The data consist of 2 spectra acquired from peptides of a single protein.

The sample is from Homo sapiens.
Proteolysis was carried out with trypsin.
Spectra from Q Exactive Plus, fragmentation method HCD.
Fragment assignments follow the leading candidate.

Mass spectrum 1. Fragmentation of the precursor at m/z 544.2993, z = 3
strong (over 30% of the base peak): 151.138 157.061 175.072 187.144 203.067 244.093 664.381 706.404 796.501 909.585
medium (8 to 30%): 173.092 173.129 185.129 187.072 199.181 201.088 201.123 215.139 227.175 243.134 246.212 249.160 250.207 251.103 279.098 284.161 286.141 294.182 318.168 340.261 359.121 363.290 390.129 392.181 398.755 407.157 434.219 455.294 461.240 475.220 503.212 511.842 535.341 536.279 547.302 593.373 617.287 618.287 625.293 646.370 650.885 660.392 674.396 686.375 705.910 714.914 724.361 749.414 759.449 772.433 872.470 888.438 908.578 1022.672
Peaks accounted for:
- y1, 151.138
- a2, 175.072
- y8, 909.585
- b2, 203.067
- y12-NH3²⁺, 706.404
- y7, 796.501
- y6, 664.381
- internal DQ, 244.093
- internal IL, 227.175
- y6-H2O, 646.370
- internal QDY, 407.157
- y2, 250.207
- y5, 535.341
- y12-H2O²⁺, 705.910
- y10²⁺, 593.373
- y11²⁺, 650.885
- y9, 1022.672
- internal DY, 279.098
- y3, 363.290
- y8²⁺, 455.294
- y12²⁺, 714.914
- internal DQD, 359.121
- internal IL-CO, 199.181
- y7²⁺, 398.755
- internal EG, 187.072
- internal DYI, 392.181
- internal DY-CO, 251.103
- y9²⁺, 511.842
- y13²⁺, 772.433
- internal LK[Label:2H(4)], 246.212
- internal K[Label:2H(4)]EGD, 434.219
- internal GDL, 286.141
Best hit: SDQDYILK[Label:2H(4)]EGDLVK[Label:2H(4)], high, 99%

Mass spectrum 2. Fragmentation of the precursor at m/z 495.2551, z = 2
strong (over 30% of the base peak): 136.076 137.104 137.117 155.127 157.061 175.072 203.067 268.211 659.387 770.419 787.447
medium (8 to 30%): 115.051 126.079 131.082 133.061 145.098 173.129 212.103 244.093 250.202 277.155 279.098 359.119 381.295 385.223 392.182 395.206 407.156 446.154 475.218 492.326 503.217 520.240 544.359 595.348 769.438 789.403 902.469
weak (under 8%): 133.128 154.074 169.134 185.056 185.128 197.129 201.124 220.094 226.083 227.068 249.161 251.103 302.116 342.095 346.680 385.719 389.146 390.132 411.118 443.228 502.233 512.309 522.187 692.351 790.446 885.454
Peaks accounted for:
- y1, 155.127
- a2, 175.072
- y2, 268.211
- b2, 203.067
- y6-NH3, 770.419
- y5, 659.387
- imm(Y), 136.076
- y6, 787.447
- y1-H2O, 137.117
- y4, 544.359
- internal QDY, 407.156
- internal DQ, 244.093
- internal DY, 279.098
- y3, 381.295
- internal DYI, 392.182
- y7, 902.469
- internal QDYI, 520.240
- y6-H2O, 769.438
- y2-H2O, 250.202
- y6-H2O²⁺, 385.223
- internal DQD, 359.119
- internal YI, 277.155
- b4, 446.154
- internal DY-CO, 251.103
- internal YI-CO, 249.161
- internal DQDY, 522.187
- y7-NH3²⁺, 443.228
- b2-H2O, 185.056
- y7-NH3, 885.454
Best hit: SDQDYILK[Label:13C(6)15N(2)], high, 99%

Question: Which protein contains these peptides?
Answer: Proliferation-associated protein 2G4 (PA2G4, Q9UQ80).

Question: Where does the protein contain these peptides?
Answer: SDQDYILK (94-101), SDQDYILKEGDLVK (94-107).

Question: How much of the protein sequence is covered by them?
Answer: Coverage 4% (14/394 residues).